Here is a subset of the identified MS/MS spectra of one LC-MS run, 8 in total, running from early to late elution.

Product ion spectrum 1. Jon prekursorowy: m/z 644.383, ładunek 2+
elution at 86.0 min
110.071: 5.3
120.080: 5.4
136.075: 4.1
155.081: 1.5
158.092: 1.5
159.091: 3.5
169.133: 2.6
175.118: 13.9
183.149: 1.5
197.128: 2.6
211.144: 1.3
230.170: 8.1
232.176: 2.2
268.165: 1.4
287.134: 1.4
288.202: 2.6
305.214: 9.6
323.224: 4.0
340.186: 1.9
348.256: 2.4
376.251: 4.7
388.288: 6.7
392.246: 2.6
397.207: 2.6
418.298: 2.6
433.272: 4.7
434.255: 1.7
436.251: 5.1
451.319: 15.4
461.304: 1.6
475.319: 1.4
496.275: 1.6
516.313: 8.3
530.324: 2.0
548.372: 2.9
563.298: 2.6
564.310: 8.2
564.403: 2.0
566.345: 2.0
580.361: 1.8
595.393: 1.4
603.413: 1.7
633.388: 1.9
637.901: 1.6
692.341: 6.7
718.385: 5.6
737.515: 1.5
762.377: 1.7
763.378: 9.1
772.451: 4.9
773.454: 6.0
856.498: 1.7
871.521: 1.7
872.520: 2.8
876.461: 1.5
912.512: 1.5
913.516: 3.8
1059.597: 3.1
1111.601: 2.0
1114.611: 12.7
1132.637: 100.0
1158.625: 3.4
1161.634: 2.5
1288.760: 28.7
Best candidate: [TMTpro]-AGPLEVLER
Chance of being right: 90%
Alternatives: none
From protein: Phostensin (Ppp1r18, Q8BQ30); Location: 115-123; Species: Mus musculus; Measured neutral mass: 1286.751 Da
Ion assignments: 158.092 is y1-NH3; 175.118 is y1; 287.134 is y2-NH3; 305.214 is intact tag; 348.256 is a1; 376.251 is b1; 433.272 is b2; 516.313 is y4; 530.324 is b3; 772.451 is b5; 871.521 is b6; 912.512 is y8

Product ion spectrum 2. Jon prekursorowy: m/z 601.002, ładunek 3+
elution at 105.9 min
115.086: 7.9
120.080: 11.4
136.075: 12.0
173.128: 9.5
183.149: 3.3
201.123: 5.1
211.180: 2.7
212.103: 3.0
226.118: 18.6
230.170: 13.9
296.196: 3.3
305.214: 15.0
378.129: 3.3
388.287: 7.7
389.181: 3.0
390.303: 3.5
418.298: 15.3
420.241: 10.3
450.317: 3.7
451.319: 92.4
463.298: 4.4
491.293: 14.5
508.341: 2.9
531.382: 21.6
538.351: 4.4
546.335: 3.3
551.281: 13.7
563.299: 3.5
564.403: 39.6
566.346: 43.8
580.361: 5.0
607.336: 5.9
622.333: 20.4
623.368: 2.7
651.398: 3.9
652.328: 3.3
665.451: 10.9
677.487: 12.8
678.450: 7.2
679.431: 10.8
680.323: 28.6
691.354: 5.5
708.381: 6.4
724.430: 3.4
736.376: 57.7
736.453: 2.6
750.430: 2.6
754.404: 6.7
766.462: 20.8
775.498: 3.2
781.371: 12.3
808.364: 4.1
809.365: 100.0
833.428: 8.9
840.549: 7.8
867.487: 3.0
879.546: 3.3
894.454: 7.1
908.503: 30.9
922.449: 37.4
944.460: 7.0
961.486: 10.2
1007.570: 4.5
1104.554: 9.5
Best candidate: [TMTpro]-DMEELLSLDK[TMTpro]
Chance of being right: 99%
Alternatives: none
Measured neutral mass: 1799.984 Da
Ion assignments: 173.128 is int(LS-CO); 201.123 is int(LS); 305.214 is intact tag; 420.241 is b1; 451.319 is y1; 551.281 is b2; 566.346 is y2; 652.328 is a3; 679.431 is y3; 680.323 is b3; 766.462 is y4; 781.371 is a4; 809.365 is b4; 879.546 is y5; 894.454 is a5; 922.449 is b5; 1104.554 is b7-H2O

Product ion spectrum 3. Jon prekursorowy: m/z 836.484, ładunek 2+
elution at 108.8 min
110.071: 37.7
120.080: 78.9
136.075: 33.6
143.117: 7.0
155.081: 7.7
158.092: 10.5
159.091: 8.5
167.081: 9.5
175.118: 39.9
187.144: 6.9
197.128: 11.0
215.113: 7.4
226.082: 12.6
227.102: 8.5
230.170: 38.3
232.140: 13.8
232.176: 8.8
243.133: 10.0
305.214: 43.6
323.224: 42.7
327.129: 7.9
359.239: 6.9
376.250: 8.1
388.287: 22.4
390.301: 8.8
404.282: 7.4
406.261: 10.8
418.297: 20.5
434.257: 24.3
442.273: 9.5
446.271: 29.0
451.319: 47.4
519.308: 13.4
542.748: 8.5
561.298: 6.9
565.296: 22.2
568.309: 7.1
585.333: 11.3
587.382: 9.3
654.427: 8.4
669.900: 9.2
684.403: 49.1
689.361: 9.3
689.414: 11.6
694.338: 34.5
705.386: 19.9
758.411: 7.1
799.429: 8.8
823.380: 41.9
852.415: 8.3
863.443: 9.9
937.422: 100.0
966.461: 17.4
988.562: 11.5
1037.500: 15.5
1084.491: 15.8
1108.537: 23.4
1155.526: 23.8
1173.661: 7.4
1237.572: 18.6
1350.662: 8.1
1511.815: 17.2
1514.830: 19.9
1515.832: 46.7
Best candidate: [TMTpro]-LEAALADVPELAR
Chance of being right: 90%
Alternatives: none
Measured neutral mass: 1670.953 Da
Ion assignments: 158.092 is y1-NH3; 175.118 is y1; 305.214 is intact tag; 359.239 is y3; 390.301 is a1; 418.297 is b1; 568.309 is y5-NH3; 585.333 is y5; 684.403 is y6; 689.414 is b4; 799.429 is y7; 988.562 is b7

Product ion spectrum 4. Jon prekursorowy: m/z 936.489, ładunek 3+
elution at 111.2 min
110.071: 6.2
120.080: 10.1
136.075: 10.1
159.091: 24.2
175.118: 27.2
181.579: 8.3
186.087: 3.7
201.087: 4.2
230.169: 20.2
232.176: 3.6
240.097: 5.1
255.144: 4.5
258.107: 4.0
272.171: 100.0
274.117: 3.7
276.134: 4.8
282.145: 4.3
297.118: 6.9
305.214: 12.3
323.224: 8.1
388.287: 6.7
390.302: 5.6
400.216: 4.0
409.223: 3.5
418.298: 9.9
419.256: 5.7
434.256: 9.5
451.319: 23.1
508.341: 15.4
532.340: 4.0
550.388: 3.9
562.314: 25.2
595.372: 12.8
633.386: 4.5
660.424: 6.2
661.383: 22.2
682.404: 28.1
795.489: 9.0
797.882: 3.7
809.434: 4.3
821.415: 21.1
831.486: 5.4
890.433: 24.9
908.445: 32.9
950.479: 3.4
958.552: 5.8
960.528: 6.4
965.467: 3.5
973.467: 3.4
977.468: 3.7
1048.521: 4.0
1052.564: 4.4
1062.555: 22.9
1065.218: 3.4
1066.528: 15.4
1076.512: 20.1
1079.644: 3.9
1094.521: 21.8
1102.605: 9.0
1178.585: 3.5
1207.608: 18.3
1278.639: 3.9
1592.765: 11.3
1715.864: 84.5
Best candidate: [TMTpro]-EQVC[Carbamidomethyl]SWLAEQGLGSYLSSGK[TMTpro]
Chance of being right: 99%
Alternatives: none
From protein: Liprin-beta-1 (Ppfibp1, Q8C8U0); Location: 609-628; Species: Mus musculus; Measured neutral mass: 2806.445 Da
Ion assignments: 136.075 is immonium Y; 159.091 is immonium W; 186.087 is int(QG); 201.087 is int(AE); 240.097 is int(EQ-H2O); 258.107 is int(EQ); 274.117 is int(SW); 305.214 is intact tag; 434.256 is b1; 451.319 is y1; 508.341 is y2; 562.314 is b2; 595.372 is y3; 633.386 is a3; 661.383 is b3; 682.404 is y4; 795.489 is y5; 821.415 is b4; 890.433 is b5-H2O; 908.445 is b5; 958.552 is y6; 1066.528 is a6; 1076.512 is b6-H2O; 1094.521 is b6; 1102.605 is y8; 1207.608 is b7; 1278.639 is b8; 1592.765 is b11

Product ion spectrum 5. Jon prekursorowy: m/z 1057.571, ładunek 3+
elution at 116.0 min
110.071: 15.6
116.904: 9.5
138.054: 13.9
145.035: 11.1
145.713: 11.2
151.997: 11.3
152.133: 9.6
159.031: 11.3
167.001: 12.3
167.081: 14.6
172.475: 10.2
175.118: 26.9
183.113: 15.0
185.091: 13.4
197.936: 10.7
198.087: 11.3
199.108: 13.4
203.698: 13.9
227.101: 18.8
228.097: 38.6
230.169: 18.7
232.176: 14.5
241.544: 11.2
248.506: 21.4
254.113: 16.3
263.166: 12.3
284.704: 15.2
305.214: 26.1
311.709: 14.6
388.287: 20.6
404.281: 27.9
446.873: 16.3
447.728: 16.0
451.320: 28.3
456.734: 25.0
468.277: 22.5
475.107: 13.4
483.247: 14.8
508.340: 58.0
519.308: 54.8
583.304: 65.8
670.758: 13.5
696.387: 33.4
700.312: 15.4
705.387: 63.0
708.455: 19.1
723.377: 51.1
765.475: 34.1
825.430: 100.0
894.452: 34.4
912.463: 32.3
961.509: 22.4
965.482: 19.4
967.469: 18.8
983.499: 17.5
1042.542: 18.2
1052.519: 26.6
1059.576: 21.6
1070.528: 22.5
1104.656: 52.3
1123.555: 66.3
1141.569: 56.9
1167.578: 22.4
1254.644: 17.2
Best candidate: [TMTpro]-YDLESASAILPSSALEDPELGSLGK[TMTpro]
Chance of being right: 99%
Alternatives: none
From protein: Rab11 family-interacting protein 5 (Rab11fip5, Q8R361); Location: 203-227; Species: Mus musculus; Measured neutral mass: 3169.691 Da
Ion assignments: 167.081 is int(PS-H2O); 185.091 is int(PS); 199.108 is int(PE-CO); 227.101 is int(PE); 305.214 is intact tag; 451.320 is y1; 468.277 is b1; 508.340 is y2; 583.304 is b2; 696.387 is b3; 708.455 is y4; 765.475 is y5; 825.430 is b4; 894.452 is b5-H2O; 912.463 is b5; 965.482 is b6-H2O; 983.499 is b6; 1042.542 is a7; 1052.519 is b7-H2O; 1070.528 is b7; 1104.656 is y8; 1123.555 is b8-H2O; 1141.569 is b8; 1254.644 is b9

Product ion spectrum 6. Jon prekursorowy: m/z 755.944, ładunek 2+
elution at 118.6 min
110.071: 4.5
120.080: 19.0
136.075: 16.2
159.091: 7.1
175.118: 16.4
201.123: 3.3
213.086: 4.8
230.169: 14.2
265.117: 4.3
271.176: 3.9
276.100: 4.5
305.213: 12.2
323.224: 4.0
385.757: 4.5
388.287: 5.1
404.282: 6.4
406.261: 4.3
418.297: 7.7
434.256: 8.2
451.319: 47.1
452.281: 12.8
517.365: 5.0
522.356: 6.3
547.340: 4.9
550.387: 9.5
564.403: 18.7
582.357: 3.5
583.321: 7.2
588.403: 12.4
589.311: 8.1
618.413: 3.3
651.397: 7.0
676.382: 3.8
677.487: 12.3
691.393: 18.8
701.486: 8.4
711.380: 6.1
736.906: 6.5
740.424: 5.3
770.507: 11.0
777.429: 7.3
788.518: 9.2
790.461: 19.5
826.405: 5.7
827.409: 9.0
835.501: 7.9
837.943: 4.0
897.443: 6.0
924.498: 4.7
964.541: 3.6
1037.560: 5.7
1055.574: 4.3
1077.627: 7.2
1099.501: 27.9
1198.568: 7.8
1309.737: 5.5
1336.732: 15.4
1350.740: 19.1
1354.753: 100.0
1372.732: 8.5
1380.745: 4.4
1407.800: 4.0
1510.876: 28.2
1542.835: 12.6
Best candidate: [TMTpro]-EIETFVSLLR
Chance of being right: 90%
Alternatives: none
From protein: Inositol 1,4,5-trisphosphate-gated calcium channel ITPR2 (Itpr2, Q9Z329); Location: 614-623; Species: Mus musculus; Measured neutral mass: 1509.873 Da
Ion assignments: 120.080 is immonium F; 175.118 is y1; 271.176 is y2-NH3; 305.213 is intact tag; 406.261 is a1; 434.256 is b1; 547.340 is b2; 676.382 is b3; 777.429 is b4; 835.501 is y7; 924.498 is b5; 964.541 is y8; 1077.627 is y9; 1510.876 is precursor
Probably co-isolated: [TMTpro]-FMQDASDVM[Oxidation]QLLLK[TMTpro] [z=3] - 451.319 is y1; 564.403 is y2; 583.321 is b2; 677.487 is y3; 711.380 is b3; 826.405 is b4; 897.443 is b5; 1099.501 is b7; 1198.568 is b8

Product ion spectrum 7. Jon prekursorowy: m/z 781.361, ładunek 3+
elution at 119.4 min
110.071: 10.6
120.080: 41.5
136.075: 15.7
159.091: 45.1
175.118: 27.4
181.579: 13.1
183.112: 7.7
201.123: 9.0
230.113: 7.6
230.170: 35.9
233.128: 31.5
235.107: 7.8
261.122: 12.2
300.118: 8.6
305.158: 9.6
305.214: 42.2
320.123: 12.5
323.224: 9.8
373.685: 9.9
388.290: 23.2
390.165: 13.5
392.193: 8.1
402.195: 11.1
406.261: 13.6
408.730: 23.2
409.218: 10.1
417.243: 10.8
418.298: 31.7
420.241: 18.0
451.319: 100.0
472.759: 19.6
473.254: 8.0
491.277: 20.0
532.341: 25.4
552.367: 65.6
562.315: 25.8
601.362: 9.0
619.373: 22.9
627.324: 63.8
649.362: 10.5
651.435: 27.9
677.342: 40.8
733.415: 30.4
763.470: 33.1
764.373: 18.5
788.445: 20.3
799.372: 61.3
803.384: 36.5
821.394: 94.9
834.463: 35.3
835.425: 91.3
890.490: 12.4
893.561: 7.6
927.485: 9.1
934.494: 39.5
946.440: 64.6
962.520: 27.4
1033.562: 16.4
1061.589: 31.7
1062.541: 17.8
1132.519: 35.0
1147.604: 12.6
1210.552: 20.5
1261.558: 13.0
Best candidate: [TMTpro]-DAADSGPYEWFGDFASFR
Chance of being right: 99%
Alternatives: none
Measured neutral mass: 2341.061 Da
Ion assignments: 120.080 is immonium F; 136.075 is immonium Y; 159.091 is immonium W; 175.118 is y1; 305.158 is y2-NH3; 305.214 is intact tag; 320.123 is int(FGD); 390.165 is int(PYE); 392.193 is y3-NH3; 409.218 is y3; 420.241 is b1; 491.277 is b2; 562.315 is b3; 627.324 is y5; 677.342 is b4; 764.373 is b5; 799.372 is y7; 803.384 is b6-H2O; 821.394 is b6; 946.440 is y8; 1132.519 is y9; 1210.552 is b9; 1261.558 is y10

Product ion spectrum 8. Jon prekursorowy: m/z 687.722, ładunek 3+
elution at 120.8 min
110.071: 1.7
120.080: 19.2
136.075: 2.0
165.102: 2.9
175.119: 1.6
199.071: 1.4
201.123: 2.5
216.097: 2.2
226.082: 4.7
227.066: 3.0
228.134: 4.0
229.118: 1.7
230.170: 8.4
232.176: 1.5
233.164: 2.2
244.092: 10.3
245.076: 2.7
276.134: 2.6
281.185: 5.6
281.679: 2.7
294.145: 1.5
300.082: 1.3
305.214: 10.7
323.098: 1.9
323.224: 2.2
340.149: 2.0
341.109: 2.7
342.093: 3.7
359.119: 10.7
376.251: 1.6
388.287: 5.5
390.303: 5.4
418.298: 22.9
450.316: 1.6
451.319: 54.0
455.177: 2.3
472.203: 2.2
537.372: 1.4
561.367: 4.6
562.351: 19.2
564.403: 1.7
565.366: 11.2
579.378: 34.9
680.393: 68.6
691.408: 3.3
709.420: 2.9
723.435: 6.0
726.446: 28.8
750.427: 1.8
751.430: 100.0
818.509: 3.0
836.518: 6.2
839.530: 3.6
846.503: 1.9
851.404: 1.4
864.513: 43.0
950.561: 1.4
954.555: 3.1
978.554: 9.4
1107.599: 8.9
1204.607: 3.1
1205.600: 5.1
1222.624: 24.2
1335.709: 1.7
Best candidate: [TMTpro]-LFDALNEDLFQK[TMTpro]
Chance of being right: 99%
Alternatives: none
From protein: Heat shock 70 kDa protein 13 (Hspa13, Q8BM72); Location: 369-380; Species: Mus musculus; Measured neutral mass: 2060.144 Da
Ion assignments: 120.080 is immonium F; 201.123 is int(DL-CO); 216.097 is int(NE-CO); 226.082 is int(NE-H2O); 227.066 is int(ED-H2O); 228.134 is int(LN); 229.118 is int(DL); 244.092 is int(NE); 245.076 is int(ED); 276.134 is int(FQ); 281.679 is y2-NH3++; 305.214 is intact tag; 341.109 is int(NED-H2O); 359.119 is int(NED); 390.303 is a1; 418.298 is b1; 451.319 is y1; 472.203 is int(LNED); 537.372 is a2; 561.367 is y2-H2O; 562.351 is y2-NH3; 565.366 is b2; 579.378 is y2; 680.393 is b3; 709.420 is y3-NH3; 723.435 is a4; 726.446 is y3; 751.430 is b4; 836.518 is a5; 839.530 is y4; 846.503 is b5-H2O; 864.513 is b5; 950.561 is a6; 954.555 is y5; 978.554 is b6; 1107.599 is b7; 1204.607 is b8-H2O; 1205.600 is b8-NH3; 1222.624 is b8; 1335.709 is b9

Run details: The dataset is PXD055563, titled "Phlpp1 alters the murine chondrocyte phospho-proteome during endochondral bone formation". Sample source (organism): Mus musculus. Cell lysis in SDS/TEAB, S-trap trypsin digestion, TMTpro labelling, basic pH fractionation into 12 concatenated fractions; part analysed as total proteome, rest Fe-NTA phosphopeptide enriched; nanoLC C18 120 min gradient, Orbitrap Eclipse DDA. The sample: material: chondrocytes; extract: total protein (unenriched); fraction: 12. The protein sample was treated with trypsin for digestion.